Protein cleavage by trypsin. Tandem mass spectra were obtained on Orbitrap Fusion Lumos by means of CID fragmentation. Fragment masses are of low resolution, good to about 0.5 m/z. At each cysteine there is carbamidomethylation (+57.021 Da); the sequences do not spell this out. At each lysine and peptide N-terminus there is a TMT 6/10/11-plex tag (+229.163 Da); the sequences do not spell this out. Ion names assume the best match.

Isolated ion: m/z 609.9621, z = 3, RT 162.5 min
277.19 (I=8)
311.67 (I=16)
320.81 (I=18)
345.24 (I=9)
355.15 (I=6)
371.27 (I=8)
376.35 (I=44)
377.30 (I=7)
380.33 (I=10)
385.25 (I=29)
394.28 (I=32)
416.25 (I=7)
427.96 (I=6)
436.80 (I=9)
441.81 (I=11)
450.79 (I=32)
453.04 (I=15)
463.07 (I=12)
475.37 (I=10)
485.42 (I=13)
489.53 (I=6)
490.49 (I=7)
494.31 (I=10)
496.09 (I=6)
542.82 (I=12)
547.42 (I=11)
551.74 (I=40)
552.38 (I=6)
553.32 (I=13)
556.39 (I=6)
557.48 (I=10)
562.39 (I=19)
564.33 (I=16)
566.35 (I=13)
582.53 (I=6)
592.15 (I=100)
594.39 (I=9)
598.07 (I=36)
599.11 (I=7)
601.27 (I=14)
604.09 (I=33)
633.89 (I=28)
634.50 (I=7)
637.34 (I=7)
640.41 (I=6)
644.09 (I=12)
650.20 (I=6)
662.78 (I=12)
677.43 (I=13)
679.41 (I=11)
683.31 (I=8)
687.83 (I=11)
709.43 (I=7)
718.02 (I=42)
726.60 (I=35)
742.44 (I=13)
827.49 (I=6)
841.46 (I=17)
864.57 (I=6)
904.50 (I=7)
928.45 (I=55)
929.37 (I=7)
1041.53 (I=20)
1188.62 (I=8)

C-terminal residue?
Residue: arginine (R).

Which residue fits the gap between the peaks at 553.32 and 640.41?
Between the peaks lies a gap of 87.09, matching serine (S), for which the residue mass is 87.03.

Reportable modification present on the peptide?
Negative.

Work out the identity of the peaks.
277.19 is b3 2+; 320.81 is b4 2+; 345.24 is b1; 394.28 is b5 2+; 416.25 is b2; 441.81 is b6-H2O 2+; 450.79 is b6 2+; 485.42 is b7-H2O 2+; 494.31 is b7 2+; 542.82 is b8-H2O 2+; 551.74 is b8 2+; 553.32 is b3; 604.09 is precursor-H2O 3+; 640.41 is b4; 679.41 is b10-H2O 2+; 709.43 is y5-NH3; 742.44 is y12 2+; 827.49 is b12 2+; 841.46 is y6; 928.45 is y7; 929.37 is y7 13C; 1041.53 is y8; 1188.62 is y9

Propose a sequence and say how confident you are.
DAHSFLSDICMFR [almost certain, 99%]

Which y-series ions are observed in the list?
y6, y7, y8, y9 and y12.

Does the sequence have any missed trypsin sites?
None were missed.

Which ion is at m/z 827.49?
It is b12 2+ at m/z 827.49: the first 12 residues (DAHSFLSDICMF), charge 2+.

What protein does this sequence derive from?
WD repeat-containing protein 17 (WDR17, Q8IZU2), residues 168 to 180.